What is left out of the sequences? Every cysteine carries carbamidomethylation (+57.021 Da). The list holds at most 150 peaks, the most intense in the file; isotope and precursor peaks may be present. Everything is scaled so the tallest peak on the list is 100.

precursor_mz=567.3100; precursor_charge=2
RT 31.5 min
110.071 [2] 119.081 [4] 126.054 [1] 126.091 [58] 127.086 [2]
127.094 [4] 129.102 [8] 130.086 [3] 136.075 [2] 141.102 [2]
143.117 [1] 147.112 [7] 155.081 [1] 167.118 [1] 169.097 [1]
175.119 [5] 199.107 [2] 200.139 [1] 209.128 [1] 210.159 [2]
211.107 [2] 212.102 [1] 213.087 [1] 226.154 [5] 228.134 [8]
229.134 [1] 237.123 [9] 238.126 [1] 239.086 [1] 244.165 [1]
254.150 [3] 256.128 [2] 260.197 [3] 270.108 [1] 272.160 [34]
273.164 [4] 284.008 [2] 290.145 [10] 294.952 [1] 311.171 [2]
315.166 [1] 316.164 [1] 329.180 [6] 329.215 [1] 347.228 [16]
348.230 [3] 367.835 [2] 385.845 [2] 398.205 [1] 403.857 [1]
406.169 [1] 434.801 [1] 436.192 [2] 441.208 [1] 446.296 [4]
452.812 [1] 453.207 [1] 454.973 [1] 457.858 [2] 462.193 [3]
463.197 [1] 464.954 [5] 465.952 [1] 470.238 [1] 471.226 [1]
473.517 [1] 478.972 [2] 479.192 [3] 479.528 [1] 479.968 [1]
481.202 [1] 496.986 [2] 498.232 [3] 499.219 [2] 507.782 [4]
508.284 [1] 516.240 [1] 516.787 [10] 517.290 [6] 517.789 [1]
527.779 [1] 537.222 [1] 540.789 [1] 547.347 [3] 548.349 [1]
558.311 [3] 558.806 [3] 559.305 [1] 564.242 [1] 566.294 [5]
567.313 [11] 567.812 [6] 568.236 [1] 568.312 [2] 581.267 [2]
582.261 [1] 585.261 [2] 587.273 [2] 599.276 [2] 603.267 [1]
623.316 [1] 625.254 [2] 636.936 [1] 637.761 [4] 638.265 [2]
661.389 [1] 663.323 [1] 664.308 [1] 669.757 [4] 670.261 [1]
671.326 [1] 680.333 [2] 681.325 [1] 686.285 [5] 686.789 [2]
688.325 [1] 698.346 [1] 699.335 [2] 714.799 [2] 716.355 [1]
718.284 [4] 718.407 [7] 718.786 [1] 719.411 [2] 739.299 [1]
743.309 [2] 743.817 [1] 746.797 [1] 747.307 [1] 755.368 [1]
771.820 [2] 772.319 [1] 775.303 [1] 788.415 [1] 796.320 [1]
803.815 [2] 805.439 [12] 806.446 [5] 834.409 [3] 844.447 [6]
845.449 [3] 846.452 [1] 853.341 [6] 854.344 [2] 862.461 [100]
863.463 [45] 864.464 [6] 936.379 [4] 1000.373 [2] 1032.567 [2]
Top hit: [+42.0106]-TKGSGNTVSIK (80%); TK[+42.0106]GSGNTVSIK (20%)
The site of the modification is ambiguous.
Observed mass: 1132.605 Da
Peaks accounted for for the leading candidate:
147.112	y1
260.197	y2
347.228	y3
446.296	y4
547.347	y5
661.389	y6
718.407	y7
805.439	y8
862.461	y9
272.160	b2
329.180	b3
237.123	b5(2+)
587.273	b6
688.325	b7
129.102	y1-H2O
130.086	y1-NH3
329.215	y3-H2O
788.415	y8-NH3
844.447	y9-H2O
254.150	b2-H2O
311.171	b3-H2O
398.205	b4-H2O
244.165	a2
567.313	parent(2+)
315.166	NTV internal
273.164	b2 13C
348.230	y3 13C
548.349	y5 13C
567.812	parent(2+) 13C
568.312	parent(2+) 13C2
719.411	y7 13C
806.446	y8 13C
845.449	y9-H2O 13C
846.452	y9-H2O 13C2
863.463	y9 13C
864.464	y9 13C2

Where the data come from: Species of origin: Homo sapiens. Proteins were cut into peptides with trypsin. Method used for fragmentation: HCD.